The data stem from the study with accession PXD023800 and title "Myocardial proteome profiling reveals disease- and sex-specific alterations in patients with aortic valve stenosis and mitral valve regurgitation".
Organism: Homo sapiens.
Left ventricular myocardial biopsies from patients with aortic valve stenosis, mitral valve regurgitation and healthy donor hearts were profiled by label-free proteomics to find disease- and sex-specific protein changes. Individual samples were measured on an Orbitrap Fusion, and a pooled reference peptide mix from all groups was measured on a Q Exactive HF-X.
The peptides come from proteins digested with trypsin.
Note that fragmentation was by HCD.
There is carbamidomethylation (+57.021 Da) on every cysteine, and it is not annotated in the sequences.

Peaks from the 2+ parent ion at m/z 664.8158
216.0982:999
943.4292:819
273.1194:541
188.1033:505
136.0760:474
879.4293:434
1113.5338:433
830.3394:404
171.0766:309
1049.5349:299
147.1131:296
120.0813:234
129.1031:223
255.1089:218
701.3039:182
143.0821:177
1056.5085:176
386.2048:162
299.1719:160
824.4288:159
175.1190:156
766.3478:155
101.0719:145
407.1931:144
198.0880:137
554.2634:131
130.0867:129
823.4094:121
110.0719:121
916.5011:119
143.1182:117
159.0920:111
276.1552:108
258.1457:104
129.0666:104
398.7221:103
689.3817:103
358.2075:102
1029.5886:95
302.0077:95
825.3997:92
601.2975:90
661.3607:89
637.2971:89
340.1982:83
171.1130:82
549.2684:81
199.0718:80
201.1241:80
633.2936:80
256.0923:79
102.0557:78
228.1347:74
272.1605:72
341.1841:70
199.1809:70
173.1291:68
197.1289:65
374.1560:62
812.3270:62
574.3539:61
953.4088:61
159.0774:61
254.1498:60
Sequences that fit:
* NTGIIEM[Oxidation]FMEK (confident)
Molecular formula: C57H93N13O19S2
Precursor error: +1.4 ppm
Matched intensity: 67%
Bonds covered: 9 of 10
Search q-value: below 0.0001
Residues the ladder does not order: N1-T2
Peaks accounted for: b2 at 216.0982, y7 at 943.4292, b3 at 273.1194, a2 at 188.1033, y7-CH4SO at 879.4293, y9 at 1113.5338, y6 at 830.3394, y9-CH4SO at 1049.5349, y1 at 147.1131, F immonium at 120.0813, y1-H2O at 129.1031, b3-H2O at 255.1089, y5 at 701.3039, y8 at 1056.5085, b4 at 386.2048, y6-CH4SO at 766.3478, y3 at 407.1931, b2-H2O at 198.0880, y4 at 554.2634, y1-NH3 at 130.0867, internal-GI-CO at 143.1182, y2 at 276.1552, y2-H2O at 258.1457, a4 at 358.2075, internal-GI at 171.1130, b2-NH3 at 199.0718, b3-NH3 at 256.0923, E immonium at 102.0557, internal-TGI at 272.1605, y6-H2O at 812.3270, internal-TG at 159.0774, internal-TGI-H2O at 254.1498